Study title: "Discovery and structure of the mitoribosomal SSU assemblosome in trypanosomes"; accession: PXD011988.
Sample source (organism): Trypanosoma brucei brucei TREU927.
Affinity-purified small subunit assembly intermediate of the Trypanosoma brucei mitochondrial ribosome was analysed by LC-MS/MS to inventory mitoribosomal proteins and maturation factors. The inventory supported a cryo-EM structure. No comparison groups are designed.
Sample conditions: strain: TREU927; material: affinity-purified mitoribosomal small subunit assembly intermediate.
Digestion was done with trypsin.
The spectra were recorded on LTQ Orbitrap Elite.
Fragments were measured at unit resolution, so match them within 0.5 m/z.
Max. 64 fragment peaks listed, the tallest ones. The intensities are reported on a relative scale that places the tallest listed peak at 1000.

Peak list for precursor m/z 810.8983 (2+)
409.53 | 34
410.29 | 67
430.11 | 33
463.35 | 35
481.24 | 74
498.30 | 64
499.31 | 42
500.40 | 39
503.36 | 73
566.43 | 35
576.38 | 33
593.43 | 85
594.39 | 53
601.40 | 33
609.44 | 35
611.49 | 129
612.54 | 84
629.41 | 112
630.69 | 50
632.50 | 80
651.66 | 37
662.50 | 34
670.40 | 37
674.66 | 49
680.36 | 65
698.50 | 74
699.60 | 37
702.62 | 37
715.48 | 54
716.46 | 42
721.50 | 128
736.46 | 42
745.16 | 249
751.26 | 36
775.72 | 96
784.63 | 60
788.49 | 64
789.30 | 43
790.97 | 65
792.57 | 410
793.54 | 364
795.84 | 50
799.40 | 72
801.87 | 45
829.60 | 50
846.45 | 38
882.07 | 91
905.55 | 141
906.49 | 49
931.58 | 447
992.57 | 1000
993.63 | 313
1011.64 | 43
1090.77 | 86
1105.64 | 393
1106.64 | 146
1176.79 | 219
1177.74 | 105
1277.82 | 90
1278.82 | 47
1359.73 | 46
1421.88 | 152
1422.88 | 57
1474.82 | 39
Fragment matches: y4 = 503.36, y5 +E = 632.50, y6 +C[Carbamidomethyl] = 792.57, y7 +L = 905.55, y8 +S = 992.57, y9 +I = 1105.64, y10 +A = 1176.79, y11 +T = 1277.82, y13 +GS = 1421.88, y14++ +Q = 775.72, b7 = 629.41, b8 +S = 716.46, b9 +L = 829.60, b13 = 1359.73, b14 +D = 1474.82, b6-H2O = 498.30, b7-H2O = 611.49, b8-H2O = 698.50, y7 M+1 = 906.49, y8 M+1 = 993.63, y9 M+1 = 1106.64, y10 M+1 = 1177.74, y11 M+1 = 1278.82, y13 M+1 = 1422.88
Best match: AQGSTAISLC[Carbamidomethyl]EQLDK
Confidence: 99%
PTMs: carbamidomethylation on C10; Formula: C66H113N19O26S; Theoretical neutral mass: 1619.7825 Da; Mass error: -0.3 ppm; Backbone bonds with an ion: 12 of 14; Species: Trypanosoma brucei; Neutral mass: 1619.782 Da; Stretches of unproven order: G3-S4, Q12-L13